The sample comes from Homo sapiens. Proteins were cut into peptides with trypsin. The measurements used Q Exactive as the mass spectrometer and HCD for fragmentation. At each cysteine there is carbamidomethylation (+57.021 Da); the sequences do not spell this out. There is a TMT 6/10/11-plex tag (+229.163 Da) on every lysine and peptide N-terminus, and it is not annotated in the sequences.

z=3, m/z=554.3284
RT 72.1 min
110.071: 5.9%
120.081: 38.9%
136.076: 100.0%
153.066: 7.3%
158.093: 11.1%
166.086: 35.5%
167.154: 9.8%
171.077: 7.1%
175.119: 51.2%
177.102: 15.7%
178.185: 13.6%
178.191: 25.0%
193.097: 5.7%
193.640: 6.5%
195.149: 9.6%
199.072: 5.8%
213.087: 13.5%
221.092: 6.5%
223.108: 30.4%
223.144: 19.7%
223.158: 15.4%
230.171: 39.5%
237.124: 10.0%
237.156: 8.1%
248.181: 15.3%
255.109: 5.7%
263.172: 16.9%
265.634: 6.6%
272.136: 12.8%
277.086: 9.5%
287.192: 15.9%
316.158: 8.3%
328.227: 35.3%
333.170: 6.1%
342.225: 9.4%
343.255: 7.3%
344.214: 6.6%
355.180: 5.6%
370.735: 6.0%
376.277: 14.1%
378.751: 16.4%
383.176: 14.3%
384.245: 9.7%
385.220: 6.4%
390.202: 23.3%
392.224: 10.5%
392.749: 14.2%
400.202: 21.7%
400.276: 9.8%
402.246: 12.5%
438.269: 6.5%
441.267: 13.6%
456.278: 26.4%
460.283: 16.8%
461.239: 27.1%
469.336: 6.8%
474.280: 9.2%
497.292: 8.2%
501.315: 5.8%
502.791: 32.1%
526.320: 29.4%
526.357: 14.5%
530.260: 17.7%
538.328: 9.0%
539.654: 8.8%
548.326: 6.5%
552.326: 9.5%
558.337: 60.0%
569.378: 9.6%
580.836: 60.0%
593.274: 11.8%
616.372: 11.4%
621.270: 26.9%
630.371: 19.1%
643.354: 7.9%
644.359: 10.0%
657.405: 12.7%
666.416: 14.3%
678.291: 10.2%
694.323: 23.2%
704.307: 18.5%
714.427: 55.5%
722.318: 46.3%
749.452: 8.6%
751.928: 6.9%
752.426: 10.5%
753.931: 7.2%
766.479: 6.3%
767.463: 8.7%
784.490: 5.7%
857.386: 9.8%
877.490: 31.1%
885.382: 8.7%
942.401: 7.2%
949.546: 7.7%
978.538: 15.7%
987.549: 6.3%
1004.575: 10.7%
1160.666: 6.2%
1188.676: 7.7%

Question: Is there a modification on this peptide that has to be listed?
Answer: Negative.

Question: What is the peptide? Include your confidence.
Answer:
1. RSPLTYGVGVLNR (high, 99%)

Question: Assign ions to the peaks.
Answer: 136.076 = immonium Y; 558.337 = y5; 580.836 = b9++; 714.427 = y7; 175.119 = y1; 230.171 = intact tag; 502.791 = b7++; 877.490 = y8; 456.278 = b2-NH3; 630.371 = b10++; 978.538 = y9; 666.416 = b4-NH3; 392.749 = b5++; 272.136 = y2-NH3; 657.405 = y6; 402.246 = y3; 158.093 = y1-NH3; 1004.575 = b7; 552.326 = b8++; 342.225 = b4++; 474.280 = b6++; 767.463 = b5-NH3; 237.156 = b2++; 1188.676 = y11; 193.640 = b1++; 548.326 = p-H2O+++; 385.220 = y3-NH3; 766.479 = b5-H2O; 987.549 = b7-NH3; 1160.666 = b9; 501.315 = y4; 784.490 = b5

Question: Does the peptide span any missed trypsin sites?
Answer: The enzyme failed to cut after R1, giving a count of 1.

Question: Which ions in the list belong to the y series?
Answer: y1, y3, y4, y5, y6, y7, y8, y9 and y11.

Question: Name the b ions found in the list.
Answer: b1, b2, b4, b5, b6, b7, b8, b9 and b10.